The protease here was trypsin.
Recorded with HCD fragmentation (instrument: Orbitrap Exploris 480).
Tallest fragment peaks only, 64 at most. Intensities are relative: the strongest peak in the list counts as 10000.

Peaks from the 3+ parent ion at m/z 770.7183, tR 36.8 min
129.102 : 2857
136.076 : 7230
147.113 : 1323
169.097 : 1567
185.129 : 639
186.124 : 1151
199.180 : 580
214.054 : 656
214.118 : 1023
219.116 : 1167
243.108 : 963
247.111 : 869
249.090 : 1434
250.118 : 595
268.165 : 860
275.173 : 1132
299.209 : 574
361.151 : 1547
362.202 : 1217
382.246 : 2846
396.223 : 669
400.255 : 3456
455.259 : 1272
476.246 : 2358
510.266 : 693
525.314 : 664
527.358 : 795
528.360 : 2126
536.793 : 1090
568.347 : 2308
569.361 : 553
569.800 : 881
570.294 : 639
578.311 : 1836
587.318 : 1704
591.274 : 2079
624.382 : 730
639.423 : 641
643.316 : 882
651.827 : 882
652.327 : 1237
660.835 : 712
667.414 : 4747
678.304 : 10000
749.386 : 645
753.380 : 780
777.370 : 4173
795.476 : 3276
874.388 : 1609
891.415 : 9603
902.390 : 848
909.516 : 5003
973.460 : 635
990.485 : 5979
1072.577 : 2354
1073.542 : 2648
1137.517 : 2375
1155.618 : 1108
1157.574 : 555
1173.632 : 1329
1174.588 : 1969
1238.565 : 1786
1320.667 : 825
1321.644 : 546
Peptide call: KGLTPAVQNYTM(ox)VNVSDNSGAK, 99%
Modified residues: oxidation on M12 | Precursor mass error: +0.4 ppm | Explained intensity: 86% | Backbone bonds with an ion: 18 of 21 | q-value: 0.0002
Matched peaks:
129.102 : 2857 y_1-H2O
136.076 : 7230 immonium Y
147.113 : 1323 y_1
169.097 : 1567 b_2-NH3
185.129 : 639 unassigned
186.124 : 1151 b_2
199.180 : 580 unassigned
214.054 : 656 unassigned
214.118 : 1023 internal VN
219.116 : 1167 internal M(ox)V-CO
243.108 : 963 internal QN
247.111 : 869 internal M(ox)V
249.090 : 1434 internal TM(ox)
250.118 : 595 unassigned
268.165 : 860 internal PAV
275.173 : 1132 y_3
299.209 : 574 b_3
361.151 : 1547 internal M(ox)VN
362.202 : 1217 y_4
382.246 : 2846 b_4-H2O
396.223 : 669 internal PAVQ
400.255 : 3456 b_4
455.259 : 1272 b_9²⁺
476.246 : 2358 y_5
510.266 : 693 internal PAVQN
525.314 : 664 unassigned
527.358 : 795 unassigned
528.360 : 2126 unassigned
536.793 : 1090 b_10²⁺
568.347 : 2308 b_6
569.361 : 553 unassigned
569.800 : 881 unassigned
570.294 : 639 unassigned
578.311 : 1836 b_11-H2O²⁺
587.318 : 1704 b_11²⁺
591.274 : 2079 y_6
624.382 : 730 unassigned
639.423 : 641 a_7
643.316 : 882 unassigned
651.827 : 882 b_12-H2O²⁺
652.327 : 1237 b_12-NH3²⁺
660.835 : 712 b_12²⁺
667.414 : 4747 b_7
678.304 : 10000 y_7
749.386 : 645 prec-CH4SO³⁺
753.380 : 780 unassigned
777.370 : 4173 y_8
795.476 : 3276 b_8
874.388 : 1609 y_9-NH3
891.415 : 9603 y_9
902.390 : 848 unassigned
909.516 : 5003 b_9
973.460 : 635 y_10-NH3
990.485 : 5979 y_10
1072.577 : 2354 b_10
1073.542 : 2648 unassigned
1137.517 : 2375 y_11
1155.618 : 1108 b_11-H2O
1157.574 : 555 unassigned
1173.632 : 1329 b_11
1174.588 : 1969 unassigned
1238.565 : 1786 y_12
1320.667 : 825 b_12
1321.644 : 546 unassigned